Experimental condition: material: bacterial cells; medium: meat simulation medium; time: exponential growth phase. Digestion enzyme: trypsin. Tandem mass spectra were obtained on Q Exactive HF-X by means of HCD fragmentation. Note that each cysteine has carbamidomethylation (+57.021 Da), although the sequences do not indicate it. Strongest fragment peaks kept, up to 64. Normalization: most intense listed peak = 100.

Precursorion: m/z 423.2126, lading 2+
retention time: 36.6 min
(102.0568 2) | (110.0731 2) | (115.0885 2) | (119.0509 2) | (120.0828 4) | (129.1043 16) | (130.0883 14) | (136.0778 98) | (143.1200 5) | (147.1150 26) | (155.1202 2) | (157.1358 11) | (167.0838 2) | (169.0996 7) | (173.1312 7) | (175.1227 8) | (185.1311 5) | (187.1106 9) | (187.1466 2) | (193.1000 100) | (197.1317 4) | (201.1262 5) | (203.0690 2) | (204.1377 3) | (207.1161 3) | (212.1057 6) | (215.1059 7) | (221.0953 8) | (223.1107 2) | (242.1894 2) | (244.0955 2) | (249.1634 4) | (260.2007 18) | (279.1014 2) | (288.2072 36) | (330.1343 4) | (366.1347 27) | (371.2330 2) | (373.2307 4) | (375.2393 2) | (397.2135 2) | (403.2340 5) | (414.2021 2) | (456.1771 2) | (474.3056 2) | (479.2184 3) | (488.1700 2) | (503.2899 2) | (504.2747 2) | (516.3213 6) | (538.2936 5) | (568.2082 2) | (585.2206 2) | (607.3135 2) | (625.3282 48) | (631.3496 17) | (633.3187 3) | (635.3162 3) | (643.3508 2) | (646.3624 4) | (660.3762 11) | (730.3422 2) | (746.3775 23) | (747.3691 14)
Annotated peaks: 147.1150 (y1 +K), 260.2007 (y2 +I), 538.2936 (y4 +DY), 625.3282 (y5 +S), 221.0953 (b2 +GY), 129.1043 (y1-18), 130.0883 (y1-17), 242.1894 (y2-18), 607.3135 (y5-18), 568.2082 (b5-18), 193.1000 (a2), 414.2021 (parent-18^2+), 203.0690 (internal SD), 279.1014 (internal DY), 366.1347 (internal YSD), 479.2184 (internal SDYI), 136.0778 (immonium Y)
Proposed sequence: GYSDYIK
Match probability: 90%
Calculated monoisotopic mass: 844.3967 Da
Precursor mass error: +16.5 ppm
Intensity explained: 59%
Backbone bonds with an ion: 4 of 6
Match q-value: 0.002
Source protein: Peptide methionine sulfoxide reductase MsrB (msrB, A0A1D2L049)
Protein positions: 136-142
Organism: Brochothrix thermosphacta
Precursor neutral mass: 844.411 Da
Probably mixed in: VDDIDIR, 2+, precursor 423.23. Ions: 175.1227 (y1), 215.1059 (b2), 288.2072 (y2), 330.1343 (b3), 403.2340 (y3), 516.3213 (y4), 631.3496 (y5), 746.3775 (y6)